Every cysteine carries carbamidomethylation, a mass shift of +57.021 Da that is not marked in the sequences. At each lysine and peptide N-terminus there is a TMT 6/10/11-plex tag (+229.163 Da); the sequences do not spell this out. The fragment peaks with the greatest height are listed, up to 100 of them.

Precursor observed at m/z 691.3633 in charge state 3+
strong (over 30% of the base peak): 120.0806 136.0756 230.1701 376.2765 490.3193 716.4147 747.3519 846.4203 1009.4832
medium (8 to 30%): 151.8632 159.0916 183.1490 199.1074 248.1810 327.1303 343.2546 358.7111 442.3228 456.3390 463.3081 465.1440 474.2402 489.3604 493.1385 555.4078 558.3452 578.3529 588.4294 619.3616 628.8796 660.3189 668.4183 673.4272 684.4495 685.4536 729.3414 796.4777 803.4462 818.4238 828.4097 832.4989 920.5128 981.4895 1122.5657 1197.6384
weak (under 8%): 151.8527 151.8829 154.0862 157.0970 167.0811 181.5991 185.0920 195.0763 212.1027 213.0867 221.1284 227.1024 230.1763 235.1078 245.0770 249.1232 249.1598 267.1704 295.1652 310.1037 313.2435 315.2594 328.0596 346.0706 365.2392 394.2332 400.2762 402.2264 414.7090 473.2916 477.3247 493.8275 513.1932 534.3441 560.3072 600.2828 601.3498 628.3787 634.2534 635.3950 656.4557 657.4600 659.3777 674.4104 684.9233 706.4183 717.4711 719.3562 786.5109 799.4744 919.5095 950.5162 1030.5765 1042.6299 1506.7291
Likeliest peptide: EDWSVYLFSPENK
Assignment confidence: high, 99%
PTMs: only the fixed ones
Precursor mass error: +0.6 ppm
Bonds covered: 11 of 12
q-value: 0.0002
Protein: Voltage-dependent T-type calcium channel subunit alpha-1I (Cacna1i, Q9Z0Y8)
Protein positions: 1105-1117
Species: Rattus norvegicus
Peak annotations:
120.08 → immonium F
136.08 → immonium Y
157.10 → internal SP-28
159.09 → immonium W
167.08 → internal SP-18
185.09 → internal SP
199.11 → internal PE-28
227.10 → internal PE
230.17 → whole tag
235.11 → internal FS
358.71 → y4^2
376.28 → y1
402.23 → y5^2
473.29 → y2-17
474.24 → b2
490.32 → y2
601.35 → y3-18
619.36 → y3
660.32 → b3
716.41 → y4
719.36 → a4
729.34 → b4-18
747.35 → b4
803.45 → y5
818.42 → a5
828.41 → b5-18
846.42 → b5
950.52 → y6
981.49 → a6
1009.48 → b6
1122.57 → b7

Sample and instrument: Biological source: Rattus norvegicus. Recorded for this sample: material: whole brain. The peptides result from digestion with trypsin. Instrument = Orbitrap Fusion; fragmentation = HCD.